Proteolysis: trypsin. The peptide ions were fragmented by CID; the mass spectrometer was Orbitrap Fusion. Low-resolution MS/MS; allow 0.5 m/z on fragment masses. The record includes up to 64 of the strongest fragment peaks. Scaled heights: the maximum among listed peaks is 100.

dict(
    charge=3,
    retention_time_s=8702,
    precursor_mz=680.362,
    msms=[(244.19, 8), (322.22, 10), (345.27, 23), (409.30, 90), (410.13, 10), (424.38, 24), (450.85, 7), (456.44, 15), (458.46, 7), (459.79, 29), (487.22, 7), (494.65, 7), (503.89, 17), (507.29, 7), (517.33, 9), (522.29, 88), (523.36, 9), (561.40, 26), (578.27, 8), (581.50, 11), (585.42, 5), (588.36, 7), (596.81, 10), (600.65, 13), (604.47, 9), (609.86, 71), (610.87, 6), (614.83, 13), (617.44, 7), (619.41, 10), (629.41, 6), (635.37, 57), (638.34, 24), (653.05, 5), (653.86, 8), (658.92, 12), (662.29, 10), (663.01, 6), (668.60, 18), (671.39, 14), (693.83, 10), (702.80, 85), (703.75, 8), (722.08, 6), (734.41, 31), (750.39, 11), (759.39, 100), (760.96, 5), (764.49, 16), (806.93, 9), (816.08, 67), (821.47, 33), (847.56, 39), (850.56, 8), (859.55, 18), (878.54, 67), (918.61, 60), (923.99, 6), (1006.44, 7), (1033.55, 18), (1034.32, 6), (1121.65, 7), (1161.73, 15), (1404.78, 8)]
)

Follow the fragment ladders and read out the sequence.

The precursor, m/z 680.362 with charge state 3+, has neutral mass 2038.064 Da.

y series read C-terminus first; origin at water plus a proton (19.018):
y2 322.22: +303.20 = a gap consistent with F + R, or M(+15.99) + R
y3 409.30: +87.08 = S
y4 522.29: +112.99 = L/I
y5 635.37: +113.08 = L/I
y6 764.49: +129.12 = E
y7 821.47: +56.98 = G
y8 878.54: +57.07 = G
y9 1006.44: +127.90 = Q
y10 1121.65: +115.21 = D
MH+ minus the last y ion: 917.42 = an open gap

Beginning at a proton (1.007), read the b ions from the N-terminus:
b2 456.44: +455.43 = a gap consistent with E + P, or L/I + L/I, after taking off the terminal +229.16
b3 619.41: +162.97 = Y
b4 734.41: +115.00 = D
b5 847.56: +113.15 = L/I
b6 918.61: +71.05 = A
b7 1033.55: +114.94 = D
b8 1161.73: +128.18 = Q
b(n) 1404.78: +243.05 = a gap consistent with D + Q, or E + N, or G + W, or R + S

The steps fix [455.43 Da]YDLADQGGELLS[303.20 Da], where a mass stands for residues that they leave open. Read L as L or I.

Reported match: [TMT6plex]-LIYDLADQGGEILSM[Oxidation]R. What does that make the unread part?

[TMT6plex]-LI weighs 455.331, for the gap of 455.43.
M[Oxidation]R weighs 303.137, for the gap of 303.20.
Calculated mass 2038.061 Da; observed 2038.064 Da.

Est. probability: 99%
Marked peaks: {"y2": 322.22, "y3": 409.30, "y3 isotope": 410.13, "b5^2+": 424.38, "b2": 456.44, "b6^2+": 459.79, "y9^2+": 503.89, "b7^2+": 517.33, "y4": 522.29, "y4 isotope": 523.36, "y10^2+": 561.40, "b8^2+": 581.50, "y11^2+": 596.81, "b9^2+": 609.86, "y5-H2O": 617.44, "b3": 619.41, "b10-H2O^2+": 629.41, "y5": 635.37, "b10^2+": 638.34, "b11-H2O^2+": 693.83, "b11^2+": 702.80, "b4": 734.41, "b12-H2O^2+": 750.39, "b12^2+": 759.39, "y6": 764.49, "b13-H2O^2+": 806.93, "b13^2+": 816.08, "y7": 821.47, "b5": 847.56, "b14-H2O^2+": 850.56, "b14^2+": 859.55, "y8": 878.54, "b6": 918.61, "b15-H2O^2+": 923.99, "y9": 1006.44, "b7": 1033.55, "y10": 1121.65, "b8": 1161.73, "b11": 1404.78}